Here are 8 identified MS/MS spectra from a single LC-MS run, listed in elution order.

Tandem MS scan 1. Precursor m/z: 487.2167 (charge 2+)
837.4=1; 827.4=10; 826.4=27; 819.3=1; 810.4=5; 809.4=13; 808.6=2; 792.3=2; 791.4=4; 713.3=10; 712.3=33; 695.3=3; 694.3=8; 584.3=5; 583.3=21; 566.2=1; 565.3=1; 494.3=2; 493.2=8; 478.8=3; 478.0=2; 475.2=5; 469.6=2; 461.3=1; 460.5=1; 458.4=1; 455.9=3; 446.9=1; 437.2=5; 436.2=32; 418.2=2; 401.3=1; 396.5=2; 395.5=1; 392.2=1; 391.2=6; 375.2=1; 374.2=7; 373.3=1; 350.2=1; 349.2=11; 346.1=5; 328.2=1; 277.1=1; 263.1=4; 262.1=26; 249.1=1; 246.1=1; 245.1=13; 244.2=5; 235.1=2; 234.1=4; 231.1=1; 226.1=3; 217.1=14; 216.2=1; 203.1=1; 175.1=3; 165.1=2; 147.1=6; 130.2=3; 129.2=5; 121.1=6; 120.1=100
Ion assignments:
y6 712.3
y4 436.2
y7 826.4
b2 or y2 262.1
y5 583.3
b7-H2O or y7-NH3 809.4
b2-NH3 or y2-NH3 245.1
y3 349.2
y6+i 713.3
b6-H2O or y6-H2O 694.3
b3-NH3 374.2
y1 147.1
b3 391.2
y5+i 584.3
y4+i 437.2
y1-H2O 129.2
a2 234.1
y4-H2O 418.2
b3-NH3+i 375.2
y3+i 350.2
b3+i 392.2
Call: FNEFSSDK 99%
Modified residues: none | Calculated mass: 972.4189 Da | Source protein: Tryptophan--tRNA ligase (trpS, B8I1G7) | Order taken from the database: S6-D7

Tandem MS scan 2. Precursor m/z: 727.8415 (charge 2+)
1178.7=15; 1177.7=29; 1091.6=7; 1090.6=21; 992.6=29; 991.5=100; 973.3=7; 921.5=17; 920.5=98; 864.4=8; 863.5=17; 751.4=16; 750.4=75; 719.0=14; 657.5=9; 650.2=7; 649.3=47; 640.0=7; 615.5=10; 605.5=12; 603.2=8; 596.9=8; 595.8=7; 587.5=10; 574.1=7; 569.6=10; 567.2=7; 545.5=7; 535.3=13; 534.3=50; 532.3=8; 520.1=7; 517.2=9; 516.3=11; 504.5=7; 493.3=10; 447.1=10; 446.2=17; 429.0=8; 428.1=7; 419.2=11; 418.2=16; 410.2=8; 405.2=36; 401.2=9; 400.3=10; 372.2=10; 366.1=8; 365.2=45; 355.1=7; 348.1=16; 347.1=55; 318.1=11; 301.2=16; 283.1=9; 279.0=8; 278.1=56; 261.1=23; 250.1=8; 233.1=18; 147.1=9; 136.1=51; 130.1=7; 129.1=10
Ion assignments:
y10 991.5
y9 920.5
y7 750.4
b2 278.1
b3-H2O 347.1
y5 534.3
y6 649.3
b3 365.2
y4 405.2
y12 1177.7
y10+i 992.6
b2-NH3 or y2 261.1
y11 1090.6
b4-H2O 446.2
y8 863.5
y7+i 751.4
y3-NH3 301.2
y12+i 1178.7
parent-H2O(2+) 719.0
b5 535.3
y3 318.1
y5-H2O 516.3
y1-H2O 129.1
y1 147.1
y8+i 864.4
a2 250.1
b3+i 366.1
y6+i 650.2
y11+i 1091.6
Call: YNSVAGITDESGNK 99%
Modified residues: none | Calculated mass: 1453.6685 Da | Source protein: SLH domain-containing protein (Ccel_3398, B8I1Q1) | Order taken from the database: Y1-N2, G12-N13

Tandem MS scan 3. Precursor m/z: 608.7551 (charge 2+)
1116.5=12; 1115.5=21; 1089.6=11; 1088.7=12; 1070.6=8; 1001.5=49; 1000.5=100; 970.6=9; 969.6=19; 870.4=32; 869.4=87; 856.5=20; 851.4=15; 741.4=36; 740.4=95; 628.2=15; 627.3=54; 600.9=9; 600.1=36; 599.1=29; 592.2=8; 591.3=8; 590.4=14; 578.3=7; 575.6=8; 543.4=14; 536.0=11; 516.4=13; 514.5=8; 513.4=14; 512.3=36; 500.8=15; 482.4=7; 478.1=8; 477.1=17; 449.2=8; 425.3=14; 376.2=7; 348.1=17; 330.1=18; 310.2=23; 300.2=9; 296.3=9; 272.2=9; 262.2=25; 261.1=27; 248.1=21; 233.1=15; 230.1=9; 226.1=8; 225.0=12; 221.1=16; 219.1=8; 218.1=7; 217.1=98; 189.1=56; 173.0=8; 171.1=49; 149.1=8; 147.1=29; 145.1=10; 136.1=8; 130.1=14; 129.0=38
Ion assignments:
y8 1000.5
b2 217.1
y6 740.4
y7 869.4
a2 189.1
y5 627.3
y8+i 1001.5
parent-H2O(2+) 600.1
y4 512.3
y6+i 741.4
y7+i 870.4
y1 147.1
y2 262.2
y9 1115.5
b3-H2O 330.1
b3 348.1
b4 477.1
y7-H2O 851.4
y5+i 628.2
y8(2+) 500.8
y3 425.3
b5 590.4
y4+i 513.4
y9+i 1116.5
imm(Y) 136.1
a4 449.2
b9 1070.6
Call: TDMELDSYDK 99%
Modified residues: none | Calculated mass: 1215.4965 Da | Source protein: Extracellular solute-binding protein family 1 (Ccel_2997, B8I8V9) | Order taken from the database: none

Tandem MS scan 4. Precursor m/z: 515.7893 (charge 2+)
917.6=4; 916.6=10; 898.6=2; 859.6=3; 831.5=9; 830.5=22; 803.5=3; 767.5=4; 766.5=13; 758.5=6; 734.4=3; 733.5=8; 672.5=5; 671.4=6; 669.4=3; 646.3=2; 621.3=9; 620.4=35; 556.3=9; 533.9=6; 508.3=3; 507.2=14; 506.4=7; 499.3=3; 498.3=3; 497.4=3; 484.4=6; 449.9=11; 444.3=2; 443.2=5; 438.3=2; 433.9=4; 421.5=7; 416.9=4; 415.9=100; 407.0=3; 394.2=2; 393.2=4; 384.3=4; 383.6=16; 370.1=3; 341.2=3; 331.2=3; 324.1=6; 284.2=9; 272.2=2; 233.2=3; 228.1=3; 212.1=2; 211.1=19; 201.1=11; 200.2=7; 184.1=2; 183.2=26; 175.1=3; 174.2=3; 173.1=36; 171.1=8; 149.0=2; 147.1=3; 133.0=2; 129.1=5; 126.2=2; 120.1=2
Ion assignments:
y7(2+) 415.9
a2 173.1
y5 620.4
b2-H2O 183.2
y7 830.5
y4 507.2
b2 201.1
y5+i 621.3
y7+i 831.5
y6 733.5
b5-H2O 506.4
y3 393.2
y4+i 508.3
y6+i 734.4
y1 175.1
Call: SIPILNAM[Oxidation]R 99%
Modified residues: oxidation on M8 | Calculated mass: 1029.5641 Da | Source protein: NADH dehydrogenase (Ubiquinone) 24 kDa subunit (Ccel_2305, B8I4Y8) | Order taken from the database: S1-I2, A7-M8

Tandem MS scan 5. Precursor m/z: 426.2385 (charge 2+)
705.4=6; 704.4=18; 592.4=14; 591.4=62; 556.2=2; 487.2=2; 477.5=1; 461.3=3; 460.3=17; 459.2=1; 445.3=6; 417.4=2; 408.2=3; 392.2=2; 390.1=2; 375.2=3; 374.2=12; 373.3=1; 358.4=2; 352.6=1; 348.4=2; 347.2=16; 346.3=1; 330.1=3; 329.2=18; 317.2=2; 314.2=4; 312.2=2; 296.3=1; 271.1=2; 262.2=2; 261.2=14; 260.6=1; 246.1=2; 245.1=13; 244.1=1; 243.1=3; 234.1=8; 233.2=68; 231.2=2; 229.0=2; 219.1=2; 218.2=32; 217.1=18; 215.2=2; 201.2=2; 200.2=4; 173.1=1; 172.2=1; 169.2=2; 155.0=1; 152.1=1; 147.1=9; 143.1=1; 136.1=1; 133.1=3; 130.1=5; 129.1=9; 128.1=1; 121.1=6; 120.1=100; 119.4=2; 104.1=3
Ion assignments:
a2 233.2
y5 591.4
y2 218.2
y6 704.4
y3-H2O 329.2
y4 460.3
y3 347.2
y5+i 592.4
b2 261.2
b3-H2O 374.2
y1 147.1
y1-H2O 129.1
b6 705.4
y2-H2O 200.2
imm(M) 104.1
y4+i 461.3
b2-H2O 243.1
parent-H2O(2+) 417.4
Call: FLMIEAK 99%
Modified residues: none | Calculated mass: 850.4623 Da | Source protein: Kelch repeat-containing protein (Ccel_1097, B8HZV6) | Order taken from the database: none

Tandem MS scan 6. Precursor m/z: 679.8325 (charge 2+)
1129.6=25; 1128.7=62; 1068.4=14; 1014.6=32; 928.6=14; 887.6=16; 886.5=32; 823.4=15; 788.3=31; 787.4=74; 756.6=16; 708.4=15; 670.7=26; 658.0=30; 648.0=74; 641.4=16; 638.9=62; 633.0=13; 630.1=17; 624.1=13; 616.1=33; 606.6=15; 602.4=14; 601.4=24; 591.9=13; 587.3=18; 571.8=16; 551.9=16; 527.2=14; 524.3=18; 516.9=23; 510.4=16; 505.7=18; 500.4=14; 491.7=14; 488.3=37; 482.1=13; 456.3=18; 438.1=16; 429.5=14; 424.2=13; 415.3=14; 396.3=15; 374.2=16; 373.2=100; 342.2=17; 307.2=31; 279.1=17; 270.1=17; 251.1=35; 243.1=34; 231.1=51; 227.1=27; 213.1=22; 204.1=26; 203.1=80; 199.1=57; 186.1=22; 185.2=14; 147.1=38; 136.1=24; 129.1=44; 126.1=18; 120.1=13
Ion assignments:
y3 373.2
a2 203.1
y6 787.4
y10 1128.7
b2 231.1
y1-H2O 129.1
y1 147.1
y4 488.3
y7 886.5
y9 1014.6
y6+i 788.3
y10+i 1129.6
y5 601.4
b2-H2O 213.1
b5-NH3 456.3
y7+i 887.6
Call: TENGAVWLDPEK 99%
Modified residues: none | Calculated mass: 1357.6514 Da | Source protein: Tyrosine--tRNA ligase (tyrS, B8I3Z3) | Order taken from the database: T1-E2, G4-A5, P10-E11

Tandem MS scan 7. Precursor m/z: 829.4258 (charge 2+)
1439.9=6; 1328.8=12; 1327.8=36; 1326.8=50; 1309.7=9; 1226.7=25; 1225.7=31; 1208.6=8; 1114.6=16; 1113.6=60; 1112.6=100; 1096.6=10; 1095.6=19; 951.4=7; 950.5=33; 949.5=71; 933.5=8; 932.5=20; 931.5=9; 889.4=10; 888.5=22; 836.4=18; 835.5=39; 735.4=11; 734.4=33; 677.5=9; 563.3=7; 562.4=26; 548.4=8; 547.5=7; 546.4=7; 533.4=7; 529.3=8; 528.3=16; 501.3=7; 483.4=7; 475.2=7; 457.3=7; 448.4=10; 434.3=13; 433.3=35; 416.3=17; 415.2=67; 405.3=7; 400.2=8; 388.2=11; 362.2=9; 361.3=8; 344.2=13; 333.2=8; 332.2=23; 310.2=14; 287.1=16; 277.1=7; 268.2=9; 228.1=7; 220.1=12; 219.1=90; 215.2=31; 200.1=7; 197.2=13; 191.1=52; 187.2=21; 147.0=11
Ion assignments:
y10 1112.6
b2 219.1
y9 949.5
b4-H2O 415.2
y10+i 1113.6
a2 191.1
y12 1326.8
y8 835.5
y12+i 1327.8
b4 433.3
y9+i 950.5
y7 734.4
y11 1225.7
y5 562.4
y11+i 1226.7
b3 332.2
y9-NH3 932.5
y10-NH3 1095.6
y8+i 836.4
b4-H2O+i 416.3
b5-H2O 528.3
b4+i 434.3
y3-NH3 344.2
y1 147.0
y7+i 735.4
y4 448.4
b10 1096.6
y12-NH3 1309.7
y9-H2O 931.5
y6 677.5
y3 361.3
y9-NH3+i 933.5
y11-NH3 1208.6
b5-H2O+i 529.3
y5+i 563.3
a4 405.3
y9(2+) 475.2
b5 546.4
y13 1439.9
Call: AFITLYNTGDNSTIK 99%
Modified residues: none | Calculated mass: 1656.8359 Da | Source protein: Flagellar Assembly Protein A N-terminal region domain-containing protein (Ccel_2021, B8I3M4) | Order taken from the database: A1-F2, T13-I14

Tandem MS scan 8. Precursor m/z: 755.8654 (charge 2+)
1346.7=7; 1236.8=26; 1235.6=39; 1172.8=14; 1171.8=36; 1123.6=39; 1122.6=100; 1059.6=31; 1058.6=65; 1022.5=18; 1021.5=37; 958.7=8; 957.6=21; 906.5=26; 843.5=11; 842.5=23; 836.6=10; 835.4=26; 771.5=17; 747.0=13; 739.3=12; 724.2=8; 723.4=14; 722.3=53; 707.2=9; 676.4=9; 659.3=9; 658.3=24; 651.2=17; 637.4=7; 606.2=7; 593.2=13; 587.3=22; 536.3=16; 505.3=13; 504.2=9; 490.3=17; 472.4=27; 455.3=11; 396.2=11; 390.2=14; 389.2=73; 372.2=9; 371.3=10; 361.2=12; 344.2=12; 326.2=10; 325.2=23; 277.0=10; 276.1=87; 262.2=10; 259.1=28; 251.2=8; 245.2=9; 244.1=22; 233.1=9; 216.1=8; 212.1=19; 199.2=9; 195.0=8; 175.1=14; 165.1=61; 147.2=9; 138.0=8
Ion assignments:
y10 1122.6
b2 or y2 276.1
b3 or y3 389.2
y6 722.3
y11 1235.6
y10+i 1123.6
y9 1021.5
b2-NH3 259.1
y7 835.4
y8 906.5
y11+i 1236.8
b6-H2O 658.3
b8-H2O 842.5
b5-H2O 587.3
y9+i 1022.5
y5 651.2
b4 490.3
y4 536.3
y1 175.1
y6+i 723.4
parent-H2O(2+) 747.0
a3 361.2
b8-H2O+i 843.5
y7+i 836.6
y3-H2O or b3-H2O 371.3
b6 676.4
y12-NH3 1346.7
Call: M[Oxidation]QITDAIADM[Oxidation]LTR 99%
Modified residues: oxidation on M1 and oxidation on M10 | Calculated mass: 1509.7167 Da | Source protein: Small ribosomal subunit protein uS8 (rpsH, B8I7Z3) | Order taken from the database: M1-Q2, M10-T12

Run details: Recorded for this sample: organism: Ruminiclostridium cellulolyticum + Desulfovibrio vulgaris + Methanospirillum hungatei + Methanosaeta concilii; strain: H10 + Hildenborough + JF-1 + GP6; material: cells (quad-culture cell pellet); medium: modified VM medium with 10 g/L cellulose. enzyme=trypsin. Which instrument and fragmentation? LTQ Orbitrap Elite and HCD. Fragment masses are of low resolution, good to about 0.5 m/z.